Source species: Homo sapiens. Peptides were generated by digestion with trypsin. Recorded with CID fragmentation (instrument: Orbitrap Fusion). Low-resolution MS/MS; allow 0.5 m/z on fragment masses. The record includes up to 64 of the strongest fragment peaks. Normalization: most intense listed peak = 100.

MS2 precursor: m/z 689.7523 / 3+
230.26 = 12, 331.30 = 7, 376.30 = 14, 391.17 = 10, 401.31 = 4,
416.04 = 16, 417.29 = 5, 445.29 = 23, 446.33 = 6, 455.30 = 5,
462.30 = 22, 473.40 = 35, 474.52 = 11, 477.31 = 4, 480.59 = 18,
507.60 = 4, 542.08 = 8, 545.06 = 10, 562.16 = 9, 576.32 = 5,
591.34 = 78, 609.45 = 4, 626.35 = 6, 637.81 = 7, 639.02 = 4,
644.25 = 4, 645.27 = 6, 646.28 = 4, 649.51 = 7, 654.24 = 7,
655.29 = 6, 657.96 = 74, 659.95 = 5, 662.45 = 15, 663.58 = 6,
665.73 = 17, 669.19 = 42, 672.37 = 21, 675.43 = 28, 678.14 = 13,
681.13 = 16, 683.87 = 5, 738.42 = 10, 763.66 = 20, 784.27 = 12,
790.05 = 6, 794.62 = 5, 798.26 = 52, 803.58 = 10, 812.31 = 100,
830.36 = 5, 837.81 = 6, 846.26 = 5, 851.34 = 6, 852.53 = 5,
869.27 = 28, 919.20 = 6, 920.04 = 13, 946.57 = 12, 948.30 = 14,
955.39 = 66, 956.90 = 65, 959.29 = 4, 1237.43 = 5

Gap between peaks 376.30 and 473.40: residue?
The observed gap, 97.10, agrees with the residue mass of proline (P), 97.05.

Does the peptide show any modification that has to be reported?
Yes. Present: a TMT 6/10/11-plex tag on the N-terminus, a TMT 6/10/11-plex tag on K10 and a TMT 6/10/11-plex tag on K12.

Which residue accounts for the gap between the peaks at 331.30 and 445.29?
The gap is 113.99, which matches asparagine (N), residue mass 114.04.

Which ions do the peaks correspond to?
y1+ +K[TMT6plex] at 376.30; y2+ +P at 473.40; y3++ +K[TMT6plex] at 416.04; y4++ +E at 480.59; y5++ +E at 545.06; y7++ +IQ at 665.73; y9++ +PV at 763.66; y10++ +P at 812.31; y11++ +N at 869.27; b1+ +[TMT6plex]-T at 331.30; b2+ +N at 445.29; b5+ +PPV at 738.42; b6+ +I at 851.34; b10++ at 798.26; y2-H2O+ at 455.30; y10+++ or b3+ at 542.08; parent-H2O+++ at 683.87; b2+ isotope at 446.33; y2+ isotope at 474.52

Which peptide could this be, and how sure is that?
[TMT6plex]-TNPPVIQEEK[TMT6plex]PK[TMT6plex], very high, 99%

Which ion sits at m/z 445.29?
m/z 445.29 is labelled b2+, which refers to the first 2 residues (TN), charge 1+.

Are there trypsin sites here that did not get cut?
None were missed.

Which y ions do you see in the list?
y1, y2, y3, y4, y5, y7, y9, y10 and y11.